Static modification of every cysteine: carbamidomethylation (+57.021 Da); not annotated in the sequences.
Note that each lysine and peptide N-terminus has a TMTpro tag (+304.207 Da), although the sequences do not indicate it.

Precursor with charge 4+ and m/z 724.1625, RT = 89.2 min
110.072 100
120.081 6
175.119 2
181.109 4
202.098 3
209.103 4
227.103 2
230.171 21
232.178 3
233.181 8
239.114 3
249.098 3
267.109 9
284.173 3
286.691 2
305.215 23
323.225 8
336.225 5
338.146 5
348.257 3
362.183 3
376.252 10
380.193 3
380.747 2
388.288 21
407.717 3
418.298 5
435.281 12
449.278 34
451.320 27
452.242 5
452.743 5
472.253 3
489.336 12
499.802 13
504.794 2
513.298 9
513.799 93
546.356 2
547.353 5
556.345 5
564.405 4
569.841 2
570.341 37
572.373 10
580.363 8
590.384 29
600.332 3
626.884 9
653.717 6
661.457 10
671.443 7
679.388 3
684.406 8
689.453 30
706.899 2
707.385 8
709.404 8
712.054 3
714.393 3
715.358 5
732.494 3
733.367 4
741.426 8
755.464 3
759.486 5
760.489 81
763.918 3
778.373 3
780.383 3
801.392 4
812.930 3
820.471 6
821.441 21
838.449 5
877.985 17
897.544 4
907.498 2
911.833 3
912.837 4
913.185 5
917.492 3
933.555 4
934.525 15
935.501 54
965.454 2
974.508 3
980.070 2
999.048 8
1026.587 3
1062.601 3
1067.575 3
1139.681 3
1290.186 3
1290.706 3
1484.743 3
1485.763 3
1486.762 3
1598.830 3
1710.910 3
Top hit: ALTVAHELLCNKPEEEK
Confidence: 99%
Intensity explained: 76%; Species: Homo sapiens; Order not shown by the fragments: none
Peak labels: 110.07 (Imm-H), 181.11 (internal AH-CO), 209.10 (internal AH), 227.10 (internal PE), 239.11 (internal HE-CO), 249.10 (internal HE-H2O), 267.11 (internal HE), 305.22 (cleaved tag), 338.15 (internal AHE), 348.26 (a1), 362.18 (internal HEL-H2O), 376.25 (b1), 380.19 (internal HEL), 449.28 (b6 2+), 451.32 (y1), 489.34 (b2), 504.79 (b7-H2O 2+), 513.80 (b7 2+), 547.35 (internal NK), 570.34 (b8 2+), 572.37 (b3-H2O), 580.36 (y2), 590.38 (b3), 626.88 (b9 2+), 653.72 (b12 3+), 661.46 (a4), 671.44 (b4-H2O), 684.41 (y6 2+), 689.45 (b4), 706.90 (b10 2+), 707.39 (internal CNK), 709.40 (y3), 712.05 (y12 3+), 732.49 (a5), 741.43 (y7 2+), 760.49 (b5), 763.92 (b11 2+), 812.93 (y8-NH3 2+), 820.47 (internal LCNK), 821.44 (y8 2+), 838.45 (y4), 877.99 (y9 2+), 897.54 (b6), 917.49 (y5-H2O), 934.53 (y10 2+), 935.50 (y5), 980.07 (b12 2+), 999.05 (y11 2+), 1026.59 (b7), 1067.58 (y12 2+), 1139.68 (b8)

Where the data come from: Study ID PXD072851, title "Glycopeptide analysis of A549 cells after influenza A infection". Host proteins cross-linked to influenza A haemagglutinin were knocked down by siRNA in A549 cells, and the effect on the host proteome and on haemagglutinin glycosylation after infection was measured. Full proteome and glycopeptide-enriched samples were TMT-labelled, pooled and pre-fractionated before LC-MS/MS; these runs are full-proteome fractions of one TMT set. Experimental condition: organism: Homo sapiens; influenza A virus; strain: A549; material: cells; fraction: F13. Digested with trypsin. Note that fragmentation was by HCD.